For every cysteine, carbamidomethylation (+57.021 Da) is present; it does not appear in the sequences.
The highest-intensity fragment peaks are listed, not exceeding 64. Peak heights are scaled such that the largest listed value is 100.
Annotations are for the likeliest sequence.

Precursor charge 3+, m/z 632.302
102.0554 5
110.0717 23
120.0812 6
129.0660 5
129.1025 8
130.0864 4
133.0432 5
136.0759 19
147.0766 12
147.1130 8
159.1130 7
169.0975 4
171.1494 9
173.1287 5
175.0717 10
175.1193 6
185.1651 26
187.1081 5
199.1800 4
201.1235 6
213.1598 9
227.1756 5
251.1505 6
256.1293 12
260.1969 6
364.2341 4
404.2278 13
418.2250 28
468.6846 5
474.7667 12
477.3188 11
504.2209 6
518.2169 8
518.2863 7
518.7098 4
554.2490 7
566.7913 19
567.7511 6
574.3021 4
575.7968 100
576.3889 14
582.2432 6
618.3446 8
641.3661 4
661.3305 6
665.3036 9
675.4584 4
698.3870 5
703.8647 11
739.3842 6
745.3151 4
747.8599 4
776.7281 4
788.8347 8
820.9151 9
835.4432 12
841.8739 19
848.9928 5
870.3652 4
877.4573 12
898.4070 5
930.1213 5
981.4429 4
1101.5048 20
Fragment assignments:
175.12  y1 +R
1101.50  y8
841.87  y13^2
213.16  b2 +VL
185.17  a2
102.06  immonium E
110.07  immonium H
133.04  immonium C(cam)
136.08  immonium Y
Candidate peptides:
1. VLSNWGHPEYTCLYR [0.90]
Modified residues: only the fixed ones | Chemical formula: C86H123N23O24S | Explained intensity: 21% | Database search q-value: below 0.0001 | Observed mass: 1893.884 Da

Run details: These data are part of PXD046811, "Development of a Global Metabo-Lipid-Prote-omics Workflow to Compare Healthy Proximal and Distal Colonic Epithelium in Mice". The sample was sourced from Mus musculus. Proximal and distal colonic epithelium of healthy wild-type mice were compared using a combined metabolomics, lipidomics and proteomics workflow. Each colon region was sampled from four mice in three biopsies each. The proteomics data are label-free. Experimental condition: genotype: wild type; health: healthy. Peptides were generated by digestion with trypsin. Run on Q Exactive HF-X, fragmented with HCD.